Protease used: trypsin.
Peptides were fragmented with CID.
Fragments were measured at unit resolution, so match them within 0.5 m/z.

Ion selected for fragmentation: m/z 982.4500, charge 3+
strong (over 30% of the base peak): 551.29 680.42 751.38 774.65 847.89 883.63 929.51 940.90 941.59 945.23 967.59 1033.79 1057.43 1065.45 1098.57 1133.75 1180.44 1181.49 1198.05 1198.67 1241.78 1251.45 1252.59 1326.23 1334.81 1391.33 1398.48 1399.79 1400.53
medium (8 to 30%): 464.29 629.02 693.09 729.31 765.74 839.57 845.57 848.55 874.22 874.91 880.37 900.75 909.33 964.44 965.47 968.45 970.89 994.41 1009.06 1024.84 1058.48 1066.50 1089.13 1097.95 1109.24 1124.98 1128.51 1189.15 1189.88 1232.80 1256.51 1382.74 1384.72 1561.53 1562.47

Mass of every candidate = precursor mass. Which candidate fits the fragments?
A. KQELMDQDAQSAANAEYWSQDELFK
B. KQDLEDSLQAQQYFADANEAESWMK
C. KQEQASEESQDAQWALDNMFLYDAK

Final answer: B, KQDLEDSLQAQQYFADANEAESWMK.

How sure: near certain, 99%
Fragment annotation: 464.29 (y3); 551.29 (y4); 629.02 (b11^2); 680.42 (y5); 693.09 (b12^2); 729.31 (b6); 751.38 (y6); 774.65 (b13^2); 845.57 (y14^2); 847.89 (b14^2); 874.91 (b15-NH3^2 or b15-H2O^2); 880.37 (y7); 883.63 (b15^2); 909.33 (y15^2); 929.51 (b8); 940.90 (b16^2); 945.23 (y16^2); 967.59 (b17-H2O^2); 994.41 (y8); 1009.06 (y17^2); 1033.79 (b18^2); 1057.43 (b9); 1058.48 (b9 iso1); 1065.45 (y9); 1066.50 (y9 iso1); 1089.13 (b19-H2O^2); 1097.95 (b19^2); 1109.24 (y19^2); 1124.98 (b20-NH3^2 or b20-H2O^2); 1128.51 (b10); 1133.75 (b20^2); 1180.44 (y10); 1181.49 (y10 iso1); 1189.15 (b21-H2O^2); 1198.05 (b21^2); 1232.80 (b22-H2O^2); 1241.78 (b22^2); 1251.45 (y11); 1252.59 (y11 iso1); 1256.51 (b11); 1334.81 (b23^2); 1384.72 (b12); 1398.48 (y12); 1400.53 (b24^2); 1561.53 (y13); 1562.47 (y13 iso1)